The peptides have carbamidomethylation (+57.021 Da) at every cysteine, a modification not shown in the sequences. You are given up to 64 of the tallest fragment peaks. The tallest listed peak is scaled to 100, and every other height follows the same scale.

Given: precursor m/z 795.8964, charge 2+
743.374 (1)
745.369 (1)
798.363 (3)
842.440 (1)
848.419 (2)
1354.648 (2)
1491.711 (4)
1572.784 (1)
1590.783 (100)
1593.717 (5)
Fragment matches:
743.374  b5
842.440  b6
848.419  y7
1354.648  y10
1491.711  y11
1590.783  precursor
First choice: VHYEK(+86.04)VLAECEK
Certainty: 0.40

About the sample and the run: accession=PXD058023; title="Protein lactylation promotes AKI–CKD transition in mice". The sample was obtained from Mus musculus. Sample details: material: kidney. Enzymatic digestion was performed using trypsin. The mass spectrometer was timsTOF Pro. Peaks come from MaxQuant's processed lists, in which most multiply charged fragments are given as 1+.